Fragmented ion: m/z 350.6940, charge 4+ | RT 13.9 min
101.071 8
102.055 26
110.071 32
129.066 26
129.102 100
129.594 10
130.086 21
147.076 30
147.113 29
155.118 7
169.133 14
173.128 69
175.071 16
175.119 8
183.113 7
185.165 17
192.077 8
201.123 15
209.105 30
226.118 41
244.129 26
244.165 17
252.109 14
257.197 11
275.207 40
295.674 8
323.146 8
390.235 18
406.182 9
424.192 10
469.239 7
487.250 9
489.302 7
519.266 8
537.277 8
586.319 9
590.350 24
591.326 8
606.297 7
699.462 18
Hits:
* SSLAHNTVTVDKK (99%)
Precursor error: +0.1 ppm; Explained intensity: 45%; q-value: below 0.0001; Protein match: Heparinase II/III-like family protein (BG04_3375, A0A0B6AMV6); Residues: 417-429; Observed mass: 1398.747 Da; Order not shown by the fragments: L3-V8
Peak assignments: y1+ +K = 147.113, y2+ +K = 275.207, y3+ +D = 390.235, y4+ +V = 489.302, y5+ +T = 590.350, b2+ +SS = 175.071, y1-H2O+ = 129.102, y1-NH3+ = 130.086, y2-H2O+ = 257.197, y2-NH3++ = 129.594, a2+ = 147.076, int. AHN = 323.146, int. AHNT = 424.192, immonium H = 110.071

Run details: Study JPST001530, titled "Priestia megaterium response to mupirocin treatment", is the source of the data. Derived from Priestia megaterium NBRC 15308 = ATCC 14581. Recorded for this sample: strain: NBRC 15308 (ATCC 14581). Enzyme: trypsin. Mass spectrometer: Q Exactive.